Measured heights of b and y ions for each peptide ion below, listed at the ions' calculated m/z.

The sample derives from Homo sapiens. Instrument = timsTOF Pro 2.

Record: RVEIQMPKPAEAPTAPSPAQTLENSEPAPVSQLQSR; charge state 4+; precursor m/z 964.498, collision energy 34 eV
262.151 : 247 [y_2]
390.210 : 313 [y_3]
457.756 : 646 [y_8^2]
491.779 : 116 [b_8^2]
493.275 : 187 [y_9^2]
503.294 : 242 [y_4]
541.801 : 999 [y_10^2]
606.323 : 177 [y_11^2]
626.362 : 267 [b_5]
631.352 : 267 [y_5]
640.345 : 348 [b_11^2]
649.839 : 282 [y_12^2]
675.864 : 257 [b_12^2]
706.860 : 217 [y_13^2]
718.384 : 308 [y_6]
757.403 : 202 [b_6]
774.914 : 313 [b_14^2]
810.432 : 454 [b_15^2]
827.923 : 192 [y_15^2]
854.455 : 126 [b_7]
902.475 : 303 [b_17^2]
914.505 : 242 [y_8]
982.550 : 313 [b_8]
985.543 : 116 [y_9]
986.520 : 61 [b_19^2]
1050.549 : 227 [b_20^2]
1082.595 : 504 [y_10]
1101.073 : 318 [b_21^2]
1118.564 : 116 [y_21^2]
1157.615 : 192 [b_22^2]
1211.638 : 232 [y_11]
1222.136 : 358 [b_23^2]
1279.158 : 242 [b_24^2]
1279.683 : 252 [b_11]
1298.670 : 136 [y_12]
1322.674 : 106 [b_25^2]
1387.195 : 373 [b_26^2]
1388.691 : 182 [y_27^2]
1412.713 : 161 [y_13]
1471.240 : 50 [b_28^2]
1615.312 : 106 [y_31^2]

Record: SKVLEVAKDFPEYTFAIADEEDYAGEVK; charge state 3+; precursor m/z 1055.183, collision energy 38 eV
375.224 : 790 [y_3]
432.245 : 850 [y_4]
503.282 : 149 [y_5]
656.398 : 149 [b_6]
666.346 : 939 [y_6]
672.364 : 775 [b_12^2]
753.896 : 820 [b_13^2]
781.373 : 149 [y_7]
910.415 : 358 [y_8]
913.472 : 999 [b_16^2]
970.014 : 358 [b_17^2]
1005.533 : 954 [b_18^2]
1039.458 : 641 [y_9]
1117.625 : 760 [b_10]
1127.568 : 343 [b_20^2]
1154.485 : 567 [y_10]
1225.522 : 701 [y_11]
1331.134 : 194 [b_23^2]
1338.606 : 507 [y_12]
1366.652 : 358 [b_24^2]
1368.632 : 358 [y_24^2]
1395.163 : 164 [b_25^2]
1409.643 : 403 [y_13]
1556.712 : 149 [y_14]

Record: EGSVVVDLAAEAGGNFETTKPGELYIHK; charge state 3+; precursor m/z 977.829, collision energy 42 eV
274.103 : 700 [b_3]
284.172 : 758 [y_2]
373.172 : 264 [b_4]
397.256 : 390 [y_3]
472.240 : 494 [b_5]
560.319 : 471 [y_4]
571.309 : 574 [b_6]
643.859 : 402 [y_11^2]
686.336 : 115 [b_7]
799.420 : 792 [b_8]
867.446 : 448 [y_15^2]
870.457 : 253 [b_9]
895.957 : 666 [y_16^2]
931.476 : 149 [y_17^2]
941.494 : 126 [b_10]
956.520 : 539 [y_8]
995.997 : 769 [y_18^2]
1031.516 : 597 [y_19^2]
1067.034 : 494 [y_20^2]
1070.536 : 299 [b_11]
1084.615 : 413 [y_9]
1123.576 : 390 [y_21^2]
1141.573 : 505 [b_12]
1181.090 : 459 [y_22^2]
1230.624 : 999 [y_23^2]
1280.158 : 448 [y_24^2]
1329.692 : 448 [y_25^2]
1373.208 : 436 [y_26^2]
1415.753 : 287 [y_12]

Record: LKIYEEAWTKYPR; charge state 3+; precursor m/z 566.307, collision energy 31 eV
272.172 : 89 [y_2]
355.270 : 354 [b_3]
435.235 : 330 [y_3]
517.271 : 81 [b_8^2]
563.330 : 201 [y_4]
590.293 : 362 [y_9^2]
664.378 : 999 [y_5]
671.825 : 588 [y_10^2]
728.367 : 169 [y_11^2]
850.457 : 354 [y_6]
921.494 : 218 [y_7]
1050.537 : 306 [y_8]
1179.579 : 89 [y_9]
1342.643 : 89 [y_10]

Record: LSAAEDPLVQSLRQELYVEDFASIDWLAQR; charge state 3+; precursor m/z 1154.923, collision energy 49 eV
343.198 : 93 [b_4]
374.215 : 999 [y_3]
472.240 : 233 [b_5]
587.267 : 103 [b_6]
673.378 : 420 [y_5]
797.404 : 196 [b_8]
819.428 : 159 [b_15^2]
896.472 : 205 [b_9]
901.489 : 336 [y_7]
957.502 : 458 [b_17^2]
988.521 : 243 [y_8]
1024.531 : 93 [b_10]
1059.558 : 93 [y_9]
1111.563 : 308 [b_11]
1120.061 : 681 [y_18^2]
1129.071 : 224 [b_20^2]
1206.627 : 131 [y_10]
1284.148 : 103 [y_21^2]
1321.654 : 467 [y_11]
1333.682 : 187 [y_22^2]
1380.748 : 112 [b_13]
1438.751 : 411 [y_24^2]
1450.696 : 205 [y_12]
1496.264 : 205 [y_25^2]
1549.765 : 271 [y_13]
1560.786 : 448 [y_26^2]
1596.304 : 103 [y_27^2]
1637.849 : 215 [b_15]

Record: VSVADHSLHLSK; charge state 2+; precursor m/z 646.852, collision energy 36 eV
234.145 : 929 [y_2]
347.229 : 648 [y_3]
484.288 : 894 [y_4]
597.372 : 403 [y_5]
609.299 : 736 [b_6]
684.404 : 579 [y_6]
696.331 : 946 [b_7]
809.415 : 473 [b_8]
821.463 : 175 [y_7]
936.490 : 911 [y_8]
946.474 : 350 [b_9]
1007.527 : 929 [y_9]
1059.558 : 648 [b_10]
1106.595 : 210 [y_10]
1146.590 : 999 [b_11]
1193.627 : 210 [y_11]

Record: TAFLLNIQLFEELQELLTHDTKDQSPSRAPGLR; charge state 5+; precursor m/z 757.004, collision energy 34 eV
320.160 : 548 [b_3]
427.254 : 419 [y_8^2]
433.245 : 709 [b_4]
470.770 : 999 [y_9^2]
534.799 : 838 [y_10^2]
546.329 : 789 [b_5]
656.360 : 161 [y_12^2]
660.372 : 757 [b_6]
756.448 : 161 [y_7]
773.456 : 258 [b_7]
832.927 : 773 [y_15^2]
883.451 : 322 [y_16^2]
901.514 : 338 [b_8]
939.993 : 821 [y_17^2]
940.532 : 370 [y_9]
1061.056 : 387 [y_19^2]
1125.085 : 419 [y_20^2]
1181.627 : 209 [y_21^2]
1183.618 : 177 [y_11]
1246.149 : 709 [y_22^2]
1310.670 : 451 [y_23^2]
1311.713 : 677 [y_12]
1440.746 : 467 [y_25^2]
1504.775 : 548 [y_26^2]

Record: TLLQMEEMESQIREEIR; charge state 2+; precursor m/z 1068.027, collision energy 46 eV
546.288 : 796 [y_4]
587.322 : 185 [b_5]
976.448 : 759 [b_8]
1105.490 : 222 [b_9]
1290.647 : 999 [y_10]
1419.690 : 666 [y_11]
1589.766 : 462 [b_13]

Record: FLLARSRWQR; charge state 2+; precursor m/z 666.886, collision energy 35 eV
261.160 : 999 [b_2]
374.244 : 805 [b_3]
645.358 : 611 [y_4]
732.390 : 164 [y_5]
959.528 : 149 [y_7]
1072.612 : 790 [y_8]
1158.653 : 462 [b_9]

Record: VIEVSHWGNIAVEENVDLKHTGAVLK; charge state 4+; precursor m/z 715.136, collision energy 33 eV
342.202 : 908 [b_3]
359.265 : 298 [y_3]
363.219 : 934 [y_7^2]
483.808 : 675 [y_9^2]
511.756 : 999 [b_9^2]
541.322 : 285 [y_10^2]
568.298 : 324 [b_10^2]
588.372 : 441 [y_6]
603.817 : 532 [b_11^2]
647.878 : 260 [y_12^2]
665.362 : 700 [b_6]
712.399 : 493 [y_13^2]
725.430 : 130 [y_7]
776.920 : 506 [y_14^2]
826.454 : 454 [y_15^2]
851.441 : 558 [b_7]
861.973 : 571 [y_16^2]
966.609 : 726 [y_9]
1004.047 : 130 [y_19^2]
1022.505 : 571 [b_9]
1081.636 : 285 [y_10]
1097.087 : 402 [y_20^2]
1135.582 : 143 [b_20^2]
1135.589 : 285 [b_10]
1165.616 : 688 [y_21^2]
1180.705 : 143 [y_11]
1206.627 : 688 [b_11]
1299.669 : 130 [b_24^2]

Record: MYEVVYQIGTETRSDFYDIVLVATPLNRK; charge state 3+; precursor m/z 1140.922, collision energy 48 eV
523.222 : 885 [b_4]
622.291 : 227 [b_5]
627.394 : 613 [y_5]
728.441 : 227 [y_6]
785.354 : 999 [b_6]
799.478 : 477 [y_7]
898.547 : 613 [y_8]
1011.631 : 590 [y_9]
1099.491 : 227 [b_18^2]
1198.134 : 545 [y_21^2]
1318.706 : 477 [y_23^2]
1400.237 : 863 [y_24^2]
1449.772 : 477 [y_25^2]